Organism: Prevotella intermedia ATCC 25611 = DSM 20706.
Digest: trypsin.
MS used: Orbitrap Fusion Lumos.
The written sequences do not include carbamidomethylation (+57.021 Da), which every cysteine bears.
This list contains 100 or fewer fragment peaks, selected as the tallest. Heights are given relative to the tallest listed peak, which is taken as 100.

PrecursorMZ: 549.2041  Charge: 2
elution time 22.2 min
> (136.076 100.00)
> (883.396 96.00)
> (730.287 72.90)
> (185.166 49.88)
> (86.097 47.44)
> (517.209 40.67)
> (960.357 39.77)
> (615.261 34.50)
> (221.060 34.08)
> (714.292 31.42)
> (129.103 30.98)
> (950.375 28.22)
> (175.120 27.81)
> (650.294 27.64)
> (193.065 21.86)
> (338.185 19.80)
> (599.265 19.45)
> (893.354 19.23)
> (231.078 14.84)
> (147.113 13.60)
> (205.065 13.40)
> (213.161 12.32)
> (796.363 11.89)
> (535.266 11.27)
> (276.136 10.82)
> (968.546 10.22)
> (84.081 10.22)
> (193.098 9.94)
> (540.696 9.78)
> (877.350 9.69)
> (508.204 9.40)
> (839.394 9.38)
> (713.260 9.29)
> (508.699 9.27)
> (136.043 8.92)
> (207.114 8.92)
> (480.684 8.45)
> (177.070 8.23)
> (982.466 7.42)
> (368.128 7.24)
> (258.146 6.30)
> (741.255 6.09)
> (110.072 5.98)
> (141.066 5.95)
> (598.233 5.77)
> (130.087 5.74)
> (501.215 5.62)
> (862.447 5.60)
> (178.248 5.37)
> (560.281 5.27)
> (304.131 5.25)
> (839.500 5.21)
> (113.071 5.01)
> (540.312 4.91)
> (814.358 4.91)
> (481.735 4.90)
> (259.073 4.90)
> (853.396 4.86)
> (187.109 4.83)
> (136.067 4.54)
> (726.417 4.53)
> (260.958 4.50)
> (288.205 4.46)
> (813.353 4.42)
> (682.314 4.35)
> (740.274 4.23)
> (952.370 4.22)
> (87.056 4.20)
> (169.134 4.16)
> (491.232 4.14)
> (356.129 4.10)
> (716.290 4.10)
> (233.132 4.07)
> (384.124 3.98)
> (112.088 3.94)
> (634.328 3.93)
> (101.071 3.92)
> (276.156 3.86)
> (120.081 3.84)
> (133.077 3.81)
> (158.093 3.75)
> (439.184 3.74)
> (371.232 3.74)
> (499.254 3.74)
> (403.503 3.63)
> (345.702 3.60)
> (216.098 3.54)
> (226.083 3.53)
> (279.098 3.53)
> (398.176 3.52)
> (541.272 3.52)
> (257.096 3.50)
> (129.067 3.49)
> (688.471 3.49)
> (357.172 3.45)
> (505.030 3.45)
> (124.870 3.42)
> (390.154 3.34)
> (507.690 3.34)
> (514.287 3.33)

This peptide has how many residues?
8 amino acid residues.

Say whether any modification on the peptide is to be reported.
Yes, as follows: oxidation on M1 and dioxidation on M6.

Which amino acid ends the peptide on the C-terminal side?
Residue: arginine (R).

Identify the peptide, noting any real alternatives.
M(ox)GYDNM(diox)YR
Assignment confidence: 90%
Runners-up: none close

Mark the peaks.
immonium Y 136.076, y5+ 730.287, p-CH4SO++ 517.209, y4+ 615.261, y7+ 950.375, y1+ 175.120, y2+ 338.185, y6+ 893.354, b2+ 205.065, p-NH3++ 540.696, y5-NH3+ 713.260, a2+ 177.070, b3+ 368.128, b2-CH4SO+ 141.066, y4-NH3+ 598.233, y3+ 501.215, b3-CH4SO+ 304.131, immonium N 87.056, immonium R-NH3 112.088, y1-NH3+ 158.093

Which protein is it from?
TonB-dependent receptor (CUC04_01990, A0A2G9IFD4), residues 512 to 519 (shared; other genes: 10).

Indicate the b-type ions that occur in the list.
b2 and b3.

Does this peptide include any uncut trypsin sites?
The peptide contains none.

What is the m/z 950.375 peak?
The signal at m/z 950.375 is annotated y7+: the last 7 residues (GYDNMYR), charge 1+.